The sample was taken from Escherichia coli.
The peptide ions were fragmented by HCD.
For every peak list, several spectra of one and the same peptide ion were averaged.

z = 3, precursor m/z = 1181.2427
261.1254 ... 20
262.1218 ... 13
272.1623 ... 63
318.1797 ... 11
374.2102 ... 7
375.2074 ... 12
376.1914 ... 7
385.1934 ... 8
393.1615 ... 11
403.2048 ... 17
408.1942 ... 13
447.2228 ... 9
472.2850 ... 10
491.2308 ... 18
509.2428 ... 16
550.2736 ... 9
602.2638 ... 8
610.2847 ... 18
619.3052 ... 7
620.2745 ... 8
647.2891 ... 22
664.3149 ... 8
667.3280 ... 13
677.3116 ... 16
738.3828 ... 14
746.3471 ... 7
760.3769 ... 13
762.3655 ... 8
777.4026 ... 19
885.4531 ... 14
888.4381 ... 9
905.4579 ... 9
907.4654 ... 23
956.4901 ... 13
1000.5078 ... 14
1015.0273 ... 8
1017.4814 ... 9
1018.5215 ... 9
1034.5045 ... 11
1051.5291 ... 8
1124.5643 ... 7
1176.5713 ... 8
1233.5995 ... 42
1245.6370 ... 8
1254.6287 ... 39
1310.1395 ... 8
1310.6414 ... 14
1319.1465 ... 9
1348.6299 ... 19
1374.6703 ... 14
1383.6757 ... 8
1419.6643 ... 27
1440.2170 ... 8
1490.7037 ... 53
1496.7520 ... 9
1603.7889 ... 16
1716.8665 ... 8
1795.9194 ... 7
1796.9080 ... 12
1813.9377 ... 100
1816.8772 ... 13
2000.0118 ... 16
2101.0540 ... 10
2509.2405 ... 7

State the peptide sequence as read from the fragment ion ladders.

The 3+ precursor ion, m/z 1181.2427, has neutral mass 3540.706 Da.

Beginning at water plus a proton (19.018), read the y ions from the C-terminus:
y ion 318.1797: +299.1619 = tentatively L/I + W, order unknown
y ion 447.2228: +129.0431 = E
y ion 610.2847: +163.0619 = Y
y ion 738.3828: +128.0981 = K
y ion 885.4531: +147.0703 = F
y ion 956.4901: +71.0370 = A
y ion 1176.5713: +220.0812 = tentatively G + Y, order unknown
y ion 1233.5995: +57.0282 = G
y ion 1348.6299: +115.0304 = D
y ion 1419.6643: +71.0344 = A
y ion 1490.7037: +71.0394 = A
y ion 1603.7889: +113.0852 = L/I
y ion 1716.8665: +113.0776 = L/I
y ion 1813.9377: +97.0712 = P
y ion 2000.0118: +186.0741 = W
y ion 2101.0540: +101.0422 = T
What remains between the final y ion and the whole peptide (MH+)? 1440.66 = a stretch of undetermined residues

b ladder as read from the N-terminus, with a proton (1.007) as the base:
b ion 272.1623: +271.1550 = a stretch of undetermined residues
b ion 403.2048: +131.0425 = M
b ion 550.2736: +147.0688 = F
b ion 664.3149: +114.0413 = N
b ion 777.4026: +113.0877 = L/I
b ion 905.4579: +128.0553 = Q
b ion 1034.5045: +129.0466 = E

Between the cleavages of b 1034.5045 and y 2101.0540, by the precursor mass: 407.16 = a stretch of undetermined residues

The steps fix <gap 271.1550>MFNLQE<gap 407.16>TWPLLAADG<gap 220.0812>AFKYE<gap 299.1619>, where a mass stands for residues that they leave open. Mass does not tell L from I, so L stands for either.

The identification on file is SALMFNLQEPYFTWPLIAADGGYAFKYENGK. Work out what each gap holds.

- SAL: calculated 271.153, observed 271.1550
- PYF: calculated 407.185, observed 407.16
- GY: calculated 220.085, observed 220.0812
- NGK: calculated 299.159, observed 299.1619
Total: 3540.706 Da calculated, 3540.706 Da from the precursor.

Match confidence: 99%
Marked peaks: internal-PY (261.13) | internal-FN (262.12) | b3 (272.16) | y3 (318.18) | a4 (375.21) | b4-H2O (385.19) | internal-MFN (393.16) | b4 (403.20) | internal-PYF (408.19) | y4 (447.22) | internal-PYFT (509.24) | b5 (550.27) | y5 (610.28) | b6-NH3 (647.29) | b6 (664.31) | y6 (738.38) | b7-NH3 (760.38) | b7 (777.40) | y7 (885.45) | b8-NH3 (888.44) | b8 (905.46) | y17(2+) (907.47) | y8 (956.49) | y18(2+) (1000.51) | b9-NH3 (1017.48) | b9 (1034.50) | y20(2+) (1124.56) | y10 (1176.57) | y11 (1233.60) | y22(2+) (1254.63) | y23-H2O(2+) (1310.14) | y23-NH3(2+) (1310.64) | y23(2+) (1319.15) | y12 (1348.63) | y24-NH3(2+) (1374.67) | y13 (1419.66) | y14 (1490.70) | y26(2+) (1496.75) | y15 (1603.79) | y16 (1716.87) | y17-H2O (1795.92) | y17-NH3 (1796.91) | y17 (1813.94) | y18 (2000.01) | y19 (2101.05)